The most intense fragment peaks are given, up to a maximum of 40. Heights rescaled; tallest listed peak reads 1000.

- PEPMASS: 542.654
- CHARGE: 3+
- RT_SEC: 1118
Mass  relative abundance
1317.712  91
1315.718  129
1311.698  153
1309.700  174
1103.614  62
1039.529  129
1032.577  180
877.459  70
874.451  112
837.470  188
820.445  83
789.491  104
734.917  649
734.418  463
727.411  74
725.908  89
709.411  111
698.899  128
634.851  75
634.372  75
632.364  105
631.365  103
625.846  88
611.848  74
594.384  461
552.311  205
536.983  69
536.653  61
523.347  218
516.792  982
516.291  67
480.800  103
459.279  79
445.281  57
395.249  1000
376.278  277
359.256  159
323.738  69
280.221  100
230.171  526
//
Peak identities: 376.278 [y1 +K[TMT6plex]]; 523.347 [y2 +F]; 594.384 [y3 +A]; 709.411 [y4 +D]; 837.470 [y5 +Q]; 1039.529 [y7 +SD]; 789.491 [b3 +[TMT6plex]-K[TMT6plex]SD]; 395.249 [b3(2+)]; 459.279 [b4(2+) +Q]; 1032.577 [b5 +D]; 516.792 [b5(2+)]; 1103.614 [b6 +A]; 552.311 [b6(2+)]; 625.846 [b7(2+) +F]; 820.445 [y5-NH3]; 536.653 [prec-H2O(3+)]; 536.983 [prec-NH3(3+)]; 230.171 [cleaved tag]
Peptide call: [TMT6plex]-K[TMT6plex]SDQDAFK[TMT6plex] - almost certain
Theoretical neutral mass: 1624.9393 Da
Share of listed intensity explained: 61%
Precursor neutral mass: 1624.940 Da
Residues the ladder does not order: S2-D3

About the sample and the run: The biological material was derived from Rattus norvegicus. Sample conditions: material: whole brain. Proteins were subjected to digestion with trypsin. The fragmentation method was HCD, and the measurements were made on Orbitrap Fusion.